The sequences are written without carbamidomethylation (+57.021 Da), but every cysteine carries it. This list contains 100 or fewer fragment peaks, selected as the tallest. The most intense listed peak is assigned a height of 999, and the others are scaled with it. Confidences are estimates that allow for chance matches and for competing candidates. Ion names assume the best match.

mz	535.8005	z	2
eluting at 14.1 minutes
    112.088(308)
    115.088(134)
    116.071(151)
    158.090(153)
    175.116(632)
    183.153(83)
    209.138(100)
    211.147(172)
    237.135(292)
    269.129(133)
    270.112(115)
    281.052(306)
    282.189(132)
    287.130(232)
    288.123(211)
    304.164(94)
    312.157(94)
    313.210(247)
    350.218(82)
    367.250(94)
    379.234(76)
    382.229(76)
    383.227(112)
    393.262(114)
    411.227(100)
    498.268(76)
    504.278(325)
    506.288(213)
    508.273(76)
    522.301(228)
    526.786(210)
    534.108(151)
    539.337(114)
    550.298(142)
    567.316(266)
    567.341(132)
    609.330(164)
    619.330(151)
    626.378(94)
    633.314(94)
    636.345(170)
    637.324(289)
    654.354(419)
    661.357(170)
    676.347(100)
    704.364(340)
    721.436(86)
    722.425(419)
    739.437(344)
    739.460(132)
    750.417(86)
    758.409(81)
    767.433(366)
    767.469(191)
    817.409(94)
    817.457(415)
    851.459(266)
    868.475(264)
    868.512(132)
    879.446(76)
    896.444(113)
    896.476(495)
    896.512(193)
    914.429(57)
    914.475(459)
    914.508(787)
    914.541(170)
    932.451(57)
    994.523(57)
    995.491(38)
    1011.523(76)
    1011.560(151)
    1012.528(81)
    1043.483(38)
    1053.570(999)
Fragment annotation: 175.116 (y1+ +R), 304.164 (y2+ +E), 504.278 (y4+ +SL), 633.314 (y5+ +E), 704.364 (y6+ +A), 817.457 (y7+ +L), 914.508 (y8+ +P), 367.250 (b3+ +RPL), 567.316 (b5+ +AE), 654.354 (b6+ +S), 767.433 (b7+ +L), 896.476 (b8+ +E), 158.090 (y1-NH3+), 287.130 (y2-NH3+), 237.135 (b2-NH3+), 350.218 (b3-NH3+), 550.298 (b5-NH3+), 636.345 (b6-H2O+), 637.324 (b6-NH3+), 750.417 (b7-NH3+), 879.446 (b8-NH3+), 539.337 (a5+), 739.437 (a7+), 868.475 (a8+), 526.786 (p-H2O++), 183.153 (int PL-CO), 211.147 (int PL), 270.112 (int AES-H2O), 288.123 (int AES), 411.227 (int PLAE), 112.088 (imm(R-NH3))
Top hit: RPLAESLER 99%
Mods: none | Formula: C45H79N15O15 | Precursor error: -1.5 ppm | Share of listed intensity explained: 52% | Backbone bonds with an ion: 8 of 8 | Neutral mass: 1069.586 Da | Residues whose order the peaks leave open: none

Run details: The study checks expression of a recombinant fusion protein (MPB70 C-terminal region with the SARS-CoV-2 spike receptor-binding domain) in Mycobacterium bovis BCG. Culture filtrate and cell lysate of parental BCG and recombinant BCG 70C-RBD were separated by SDS-PAGE, and bands near 40 and 60 kDa were analysed by LC-MS/MS. Experimental condition: organism: Mycobacterium bovis BCG; medium: Sauton medium; extract: SDS-PAGE gel band, in-gel trypsin digest. The digestion used trypsin. Tandem mass spectra were obtained on TripleTOF 5600.